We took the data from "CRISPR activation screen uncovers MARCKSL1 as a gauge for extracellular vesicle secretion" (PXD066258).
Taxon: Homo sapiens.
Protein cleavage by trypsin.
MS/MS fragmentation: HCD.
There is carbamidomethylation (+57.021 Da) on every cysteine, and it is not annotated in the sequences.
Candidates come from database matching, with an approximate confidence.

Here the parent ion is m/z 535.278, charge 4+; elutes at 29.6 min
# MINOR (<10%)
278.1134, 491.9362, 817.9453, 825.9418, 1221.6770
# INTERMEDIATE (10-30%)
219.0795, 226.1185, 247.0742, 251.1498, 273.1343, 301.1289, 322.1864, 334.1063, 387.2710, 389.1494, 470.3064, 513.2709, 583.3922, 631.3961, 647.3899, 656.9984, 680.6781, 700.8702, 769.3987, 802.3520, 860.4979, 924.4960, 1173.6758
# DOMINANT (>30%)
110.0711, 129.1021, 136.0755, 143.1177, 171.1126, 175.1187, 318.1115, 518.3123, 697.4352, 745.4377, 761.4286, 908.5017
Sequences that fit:
1) VADM[+15.9949]ALHYANKYNIMLVR, 0.75
2) VADMALHYANKYNIM[+15.9949]LVR, 0.20
Too few site-determining ions to place the modification firmly.
Organism: Homo sapiens
Annotation, assuming the first: H immonium at 110.07, Y immonium at 136.08, a2 at 143.12, b2 at 171.11, y1 at 175.12, internal M[+15.9949]A at 219.08, internal LH at 251.15, internal HY-CO at 273.13, internal YN at 278.11, internal HY at 301.13, internal ALH at 322.19, internal ADM[+15.9949] at 334.11, y3 at 387.27, y4 at 518.31, y5 at 631.40, y6 at 745.44, y13++ at 817.95, y7 at 908.50, y10 at 1221.68